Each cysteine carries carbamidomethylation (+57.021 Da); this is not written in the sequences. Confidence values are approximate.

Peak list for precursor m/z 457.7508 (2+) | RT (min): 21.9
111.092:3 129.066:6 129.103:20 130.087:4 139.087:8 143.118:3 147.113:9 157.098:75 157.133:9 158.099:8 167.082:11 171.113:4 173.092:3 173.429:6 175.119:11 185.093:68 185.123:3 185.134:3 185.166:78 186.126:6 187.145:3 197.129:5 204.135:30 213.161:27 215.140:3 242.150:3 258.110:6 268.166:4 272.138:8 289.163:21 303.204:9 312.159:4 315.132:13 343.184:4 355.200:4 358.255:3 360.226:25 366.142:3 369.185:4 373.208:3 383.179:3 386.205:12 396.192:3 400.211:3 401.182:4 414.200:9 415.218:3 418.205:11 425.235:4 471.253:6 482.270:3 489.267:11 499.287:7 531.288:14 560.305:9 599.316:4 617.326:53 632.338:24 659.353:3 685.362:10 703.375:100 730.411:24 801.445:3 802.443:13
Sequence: (+42.01)-AALGAEGVGK, strong, 85%
Precursor error: +0.2 ppm
Share of listed intensity explained: 49%
Bonds covered: 9 of 9
Measured neutral mass: 913.487 Da
Ions assigned:
  129.066 internal GA
  129.103 y(1)-H2O
  130.087 y(1)-NH3
  143.118 internal LG-CO
  147.113 y(1)
  157.098 a(2)
  158.099 a(2) M+1
  167.082 b(2)-H2O
  171.113 internal LG
  185.093 b(2)
  186.126 y(2)-H2O
  204.135 y(2)
  242.150 internal ALG
  258.110 internal GAE
  272.138 y(6)-NH3(2+)
  303.204 y(3)
  315.132 internal GAEG
  355.200 b(4)
  360.226 y(4)
  471.253 y(5)-H2O
  489.267 y(5)
  560.305 y(6)
  599.316 y(7)-H2O
  617.326 y(7)
  730.411 y(8)
  801.445 y(9)

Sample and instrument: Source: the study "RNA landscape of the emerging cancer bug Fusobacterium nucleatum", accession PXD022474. The sample under study is from Fusobacterium nucleatum subsp. nucleatum ATCC 23726. Experimental condition: strain: ATCC 23726. Proteolysis was carried out with trypsin. Instrument = Orbitrap Fusion; fragmentation = HCD.